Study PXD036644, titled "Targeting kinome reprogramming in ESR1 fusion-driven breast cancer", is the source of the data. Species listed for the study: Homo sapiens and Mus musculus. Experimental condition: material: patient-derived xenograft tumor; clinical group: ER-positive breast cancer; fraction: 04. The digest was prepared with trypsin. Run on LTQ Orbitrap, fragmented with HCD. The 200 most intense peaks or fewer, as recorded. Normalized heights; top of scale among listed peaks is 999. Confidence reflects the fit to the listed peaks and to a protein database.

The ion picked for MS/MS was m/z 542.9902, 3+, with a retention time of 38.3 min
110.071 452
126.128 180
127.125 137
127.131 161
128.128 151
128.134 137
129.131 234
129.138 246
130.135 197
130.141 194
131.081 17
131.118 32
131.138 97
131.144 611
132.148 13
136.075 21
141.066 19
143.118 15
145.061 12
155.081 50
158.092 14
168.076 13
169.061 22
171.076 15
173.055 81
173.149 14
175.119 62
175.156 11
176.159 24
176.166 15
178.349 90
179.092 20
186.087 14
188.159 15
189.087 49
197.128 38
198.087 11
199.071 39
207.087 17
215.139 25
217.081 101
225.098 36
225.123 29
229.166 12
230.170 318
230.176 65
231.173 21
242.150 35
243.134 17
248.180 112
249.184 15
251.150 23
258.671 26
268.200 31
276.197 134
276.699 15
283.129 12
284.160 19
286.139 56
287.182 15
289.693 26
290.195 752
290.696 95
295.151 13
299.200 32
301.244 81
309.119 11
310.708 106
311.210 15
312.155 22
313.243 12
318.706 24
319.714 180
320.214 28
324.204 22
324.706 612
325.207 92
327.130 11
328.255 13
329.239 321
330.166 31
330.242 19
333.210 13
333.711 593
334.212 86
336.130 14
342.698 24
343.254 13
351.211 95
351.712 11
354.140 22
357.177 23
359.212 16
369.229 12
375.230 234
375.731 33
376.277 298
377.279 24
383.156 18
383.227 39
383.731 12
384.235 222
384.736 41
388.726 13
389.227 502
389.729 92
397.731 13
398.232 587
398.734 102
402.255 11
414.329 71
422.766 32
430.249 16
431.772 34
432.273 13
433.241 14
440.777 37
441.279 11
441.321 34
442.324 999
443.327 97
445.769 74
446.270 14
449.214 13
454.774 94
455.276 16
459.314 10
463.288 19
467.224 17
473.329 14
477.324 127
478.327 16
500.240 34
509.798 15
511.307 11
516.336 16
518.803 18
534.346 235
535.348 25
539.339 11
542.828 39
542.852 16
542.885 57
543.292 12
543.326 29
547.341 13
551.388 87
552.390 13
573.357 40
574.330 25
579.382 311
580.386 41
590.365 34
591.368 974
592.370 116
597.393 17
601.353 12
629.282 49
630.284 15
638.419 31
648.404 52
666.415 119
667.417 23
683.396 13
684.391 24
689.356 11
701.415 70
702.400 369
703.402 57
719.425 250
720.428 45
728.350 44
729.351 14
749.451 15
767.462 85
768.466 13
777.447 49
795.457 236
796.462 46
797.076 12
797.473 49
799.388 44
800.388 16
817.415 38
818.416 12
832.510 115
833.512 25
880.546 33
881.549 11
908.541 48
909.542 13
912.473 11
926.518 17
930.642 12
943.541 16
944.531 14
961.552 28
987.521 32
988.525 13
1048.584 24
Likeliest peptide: (+229.16)-VIHSELQGGTK(+229.16) [99%]
Mods: a TMT 6/10/11-plex tag on the N-terminus and a TMT 6/10/11-plex tag on K11
Mass error: -1.2 ppm
Intensity explained: 80%
Backbone bonds with an ion: 10 of 10
Protein match: CD109 antigen (Cd109, Q8R422)
Taxon: Mus musculus
Precursor neutral mass: 1625.949 Da
Residues the ladder does not order: none
Peak labels: 442.324 -> b2; 591.368 -> y4; 290.195 -> b3 2+; 324.706 -> b4-H2O 2+; 131.144 -> reporter ion; 333.711 -> b4 2+; 398.232 -> b5 2+; 389.227 -> b5-H2O 2+; 110.071 -> immonium H; 702.400 -> y5-NH3; 329.239 -> b1; 230.170 -> cleaved tag; 579.382 -> b3; 376.277 -> y1; 719.425 -> y5; 129.138 -> reporter ion; 795.457 -> b5; 534.346 -> y3; 129.131 -> reporter ion; 130.135 -> reporter ion; 130.141 -> reporter ion; 126.128 -> reporter ion; 127.131 -> reporter ion; 128.128 -> reporter ion; 127.125 -> reporter ion; 128.134 -> reporter ion; 477.324 -> y2; 666.415 -> b4; 592.370 -> y4 13C; 832.510 -> y6; 398.734 -> b5 2+ 13C; 217.081 -> SE internal; 131.138 -> reporter ion; 443.327 -> b2 13C; 351.211 -> y5-H2O 2+; 290.696 -> b3 2+ 13C; 454.774 -> b6 2+; 325.207 -> b4-H2O 2+ 13C; 389.729 -> b5-H2O 2+ 13C; 551.388 -> a3; 334.212 -> b4 2+ 13C; 767.462 -> a5; 301.244 -> a1; 445.769 -> b6-H2O 2+; 414.329 -> a2; 701.415 -> y5-H2O; 703.402 -> y5-NH3 13C; 648.404 -> b4-H2O; 777.447 -> b5-H2O; 189.087 -> SE-CO internal; 908.541 -> b6; 796.462 -> b5 13C; 720.428 -> y5 13C; 580.386 -> b3 13C; 573.357 -> y4-H2O; 199.071 -> SE-H2O internal; 225.098 -> HS internal; 242.150 -> LQ internal; 880.546 -> a6; 330.166 -> SEL internal; 638.419 -> a4; 225.123 -> EL-H2O internal; 961.552 -> y7; 258.671 -> y3-H2O 2+; 833.512 -> y6 13C; 215.139 -> EL-CO internal; 535.348 -> y3 13C; 1048.584 -> y8; 377.279 -> y1 13C; 251.150 -> IH internal; 667.417 -> b4 13C; 312.155 -> SEL-H2O internal; 354.140 -> HSE internal; 231.173 -> cleaved tag 13C; 330.242 -> b1 13C; 518.803 -> b7 2+; 207.087 -> HS-H2O internal; 467.224 -> IHSE internal; 243.134 -> EL internal; 478.327 -> y2 13C; 516.336 -> y3-H2O; 943.541 -> y7-H2O; 455.276 -> b6 2+ 13C; 287.182 -> y4-H2O 2+; 509.798 -> b7-H2O 2+; 446.270 -> b6-H2O 2+ 13C; 158.092 -> QG-CO internal; 336.130 -> HSE-H2O internal; 186.087 -> QG internal; 944.531 -> y7-NH3; 132.148 -> reporter ion 13C; 768.466 -> a5 13C; 909.542 -> b6 13C; 552.390 -> a3 13C; 881.549 -> a6 13C; 351.712 -> y5-H2O 2+ 13C; 459.314 -> y2-H2O